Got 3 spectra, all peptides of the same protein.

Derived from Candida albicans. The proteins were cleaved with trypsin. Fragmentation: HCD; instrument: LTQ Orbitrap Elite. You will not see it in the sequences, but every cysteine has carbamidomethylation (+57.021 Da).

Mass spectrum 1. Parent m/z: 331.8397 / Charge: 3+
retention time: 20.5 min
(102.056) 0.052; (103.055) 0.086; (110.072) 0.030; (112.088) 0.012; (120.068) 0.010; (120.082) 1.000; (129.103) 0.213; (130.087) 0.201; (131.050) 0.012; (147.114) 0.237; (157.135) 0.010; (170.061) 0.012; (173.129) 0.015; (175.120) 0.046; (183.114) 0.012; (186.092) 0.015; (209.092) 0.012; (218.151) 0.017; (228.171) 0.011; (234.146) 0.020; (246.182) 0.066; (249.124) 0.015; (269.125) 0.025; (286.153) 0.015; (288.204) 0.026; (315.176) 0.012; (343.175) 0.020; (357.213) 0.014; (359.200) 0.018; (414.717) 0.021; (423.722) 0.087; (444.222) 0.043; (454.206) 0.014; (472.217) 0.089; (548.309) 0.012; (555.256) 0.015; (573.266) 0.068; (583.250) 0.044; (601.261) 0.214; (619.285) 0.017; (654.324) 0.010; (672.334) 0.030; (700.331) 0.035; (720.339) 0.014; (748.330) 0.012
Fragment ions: [(102.056, "E immonium"), (112.088, "R-NH3 immonium"), (120.082, "F immonium"), (129.103, "y1-H2O"), (130.087, "y1-NH3"), (147.114, "y1"), (228.171, "y2-H2O"), (246.182, "y2"), (249.124, "a2"), (286.153, "int(ER)"), (343.175, "int(ERG)"), (357.213, "y3-H2O"), (359.200, "y6++"), (414.717, "y7-H2O++"), (423.722, "y7++"), (472.217, "int(ERGE)"), (619.285, "b5"), (720.339, "a6"), (748.330, "b6")]
Interpretation: FERGEEVK
Match probability: 0.99
Other contenders: none close

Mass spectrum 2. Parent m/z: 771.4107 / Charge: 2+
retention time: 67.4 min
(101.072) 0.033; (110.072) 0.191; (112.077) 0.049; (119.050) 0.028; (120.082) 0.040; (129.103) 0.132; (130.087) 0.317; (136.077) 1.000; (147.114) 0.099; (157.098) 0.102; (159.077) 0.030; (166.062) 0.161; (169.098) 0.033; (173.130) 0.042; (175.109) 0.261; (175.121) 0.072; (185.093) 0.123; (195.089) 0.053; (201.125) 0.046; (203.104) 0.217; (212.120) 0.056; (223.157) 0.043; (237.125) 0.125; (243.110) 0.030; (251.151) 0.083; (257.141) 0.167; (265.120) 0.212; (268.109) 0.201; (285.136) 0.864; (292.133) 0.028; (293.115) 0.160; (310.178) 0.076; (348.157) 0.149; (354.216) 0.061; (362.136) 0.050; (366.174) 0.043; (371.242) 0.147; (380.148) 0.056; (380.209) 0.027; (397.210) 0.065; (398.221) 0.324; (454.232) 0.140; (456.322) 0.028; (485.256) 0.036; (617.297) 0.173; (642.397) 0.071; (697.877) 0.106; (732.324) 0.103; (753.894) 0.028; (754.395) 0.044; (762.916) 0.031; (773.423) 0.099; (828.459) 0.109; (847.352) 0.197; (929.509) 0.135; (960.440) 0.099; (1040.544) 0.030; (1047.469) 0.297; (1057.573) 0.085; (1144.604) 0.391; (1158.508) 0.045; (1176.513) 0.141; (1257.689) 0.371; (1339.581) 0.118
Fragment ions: [(101.072, "Q immonium"), (110.072, "H immonium"), (120.082, "F immonium"), (175.121, "y1"), (257.141, "a2"), (285.136, "b2"), (354.216, "y3-NH3"), (371.242, "y3"), (380.209, "b3-H2O"), (398.221, "b3"), (485.256, "b4"), (642.397, "y6"), (697.877, "y13++"), (828.459, "y8"), (929.509, "y9"), (1040.544, "y10-NH3"), (1057.573, "y10"), (1144.604, "y11"), (1257.689, "y12")]
Interpretation: FHLSQTGEASIPVR
Match probability: 0.99
Other contenders: none close
Further peaks fit a co-eluting peptide: TTYESIDDYGSYK [z=2] - y1 147.114, b2 203.104, y2 310.178, y3 397.210, y4 454.232, y5 617.297, y6 732.324, y7 847.352, y8 960.440, y9 1047.469, y10 1176.513, y11 1339.581

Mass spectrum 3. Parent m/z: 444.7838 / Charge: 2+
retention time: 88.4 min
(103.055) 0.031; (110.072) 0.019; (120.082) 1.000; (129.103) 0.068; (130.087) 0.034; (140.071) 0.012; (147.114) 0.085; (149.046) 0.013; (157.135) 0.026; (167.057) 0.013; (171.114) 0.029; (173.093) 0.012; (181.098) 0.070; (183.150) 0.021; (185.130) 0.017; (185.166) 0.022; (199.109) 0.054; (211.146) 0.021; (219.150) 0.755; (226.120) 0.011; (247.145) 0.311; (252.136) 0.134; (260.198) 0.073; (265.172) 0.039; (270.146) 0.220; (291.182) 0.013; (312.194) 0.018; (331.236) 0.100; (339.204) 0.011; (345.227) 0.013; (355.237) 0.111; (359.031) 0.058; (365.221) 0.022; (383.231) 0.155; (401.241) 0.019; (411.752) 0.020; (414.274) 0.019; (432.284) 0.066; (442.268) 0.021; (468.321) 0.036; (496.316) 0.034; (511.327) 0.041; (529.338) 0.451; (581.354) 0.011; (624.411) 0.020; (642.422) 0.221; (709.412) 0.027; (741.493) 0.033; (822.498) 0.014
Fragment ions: [(120.082, "F immonium"), (129.103, "y1-H2O"), (130.087, "y1-NH3"), (147.114, "y1"), (157.135, "int(AL-CO)"), (171.114, "int(PT-CO)"), (173.093, "int(TA)"), (181.098, "int(PT-H2O)"), (183.150, "int(IP-CO)"), (185.130, "int(AL)"), (199.109, "int(PT)"), (211.146, "int(IP)"), (219.150, "a2"), (247.145, "b2"), (252.136, "int(PTA-H2O)"), (260.198, "y2"), (265.172, "y5++"), (270.146, "int(PTA)"), (312.194, "int(IPT)"), (331.236, "y3"), (383.231, "int(IPTA)"), (414.274, "y4-H2O"), (432.284, "y4"), (511.327, "y5-H2O"), (529.338, "y5"), (624.411, "y6-H2O"), (642.422, "y6"), (741.493, "y7")]
Interpretation: FVIPTALK
Match probability: 0.99
Other contenders: none close

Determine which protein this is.
Ribosomal protein/NADH dehydrogenase domain-containing protein (CAALFM_C701160CA, A0A1D8PQU3).

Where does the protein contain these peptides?
FVIPTALK (4-11), FHLSQTGEASIPVR (15-28), FERGEEVK (64-71).

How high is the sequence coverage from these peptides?
Sequence coverage is 33% (30 of 92 residues).